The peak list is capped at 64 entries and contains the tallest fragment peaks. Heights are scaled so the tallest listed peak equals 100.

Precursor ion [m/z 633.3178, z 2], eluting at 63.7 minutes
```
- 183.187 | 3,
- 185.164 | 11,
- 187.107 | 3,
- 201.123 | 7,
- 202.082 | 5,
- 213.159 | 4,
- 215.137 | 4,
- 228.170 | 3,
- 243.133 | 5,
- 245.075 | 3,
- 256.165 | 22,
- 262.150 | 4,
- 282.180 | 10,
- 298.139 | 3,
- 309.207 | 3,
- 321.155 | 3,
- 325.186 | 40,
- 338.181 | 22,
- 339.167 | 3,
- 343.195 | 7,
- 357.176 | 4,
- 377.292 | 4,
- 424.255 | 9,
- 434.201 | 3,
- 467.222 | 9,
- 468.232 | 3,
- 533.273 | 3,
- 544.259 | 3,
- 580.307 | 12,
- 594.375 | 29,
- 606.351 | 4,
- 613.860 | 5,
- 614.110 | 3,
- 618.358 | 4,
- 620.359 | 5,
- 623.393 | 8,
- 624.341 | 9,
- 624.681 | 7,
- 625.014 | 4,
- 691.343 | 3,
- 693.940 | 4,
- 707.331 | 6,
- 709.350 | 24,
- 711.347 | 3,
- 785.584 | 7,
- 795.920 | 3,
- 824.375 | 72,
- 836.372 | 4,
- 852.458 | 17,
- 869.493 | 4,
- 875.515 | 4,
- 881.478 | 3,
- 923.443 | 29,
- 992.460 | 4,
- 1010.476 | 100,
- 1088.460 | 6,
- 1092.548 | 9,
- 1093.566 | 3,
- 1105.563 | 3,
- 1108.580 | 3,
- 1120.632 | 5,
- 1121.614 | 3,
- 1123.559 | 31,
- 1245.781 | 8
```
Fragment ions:
- 338.181: y2+
- 467.222: y3+
- 580.307: y4+
- 709.350: y5+
- 824.375: y6+
- 923.443: y7+
- 1010.476: y8+
- 1123.559: y9+
- 256.165: b2+
- 343.195: b3+
- 321.155: y2-NH3+
- 691.343: y5-H2O+
- 992.460: y8-H2O+
- 325.186: b3-H2O+
- 424.255: b4-H2O+
- 228.170: a2+
- 187.107: int(SV)
- 201.123: int(IS)
- 215.137: int(EL-CO)
- 243.133: int(EL)
- 245.075: int(DE)
Candidate peptides: {"[+43.0058]-VISVDELEYR": 0.99}
Mods: carbamylation on the N-terminus | Chemical formula: C55H88N14O20 | Bonds covered: 8 of 9

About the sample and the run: Sampled organism(s): Homo sapiens. Sample conditions: strain: BT-474; material: cultured breast cancer cells; extract: full proteome, hydrophilic strong anion exchange fractionation; fraction: 20. Digestion of the proteins employed trypsin. The method of fragmentation was HCD.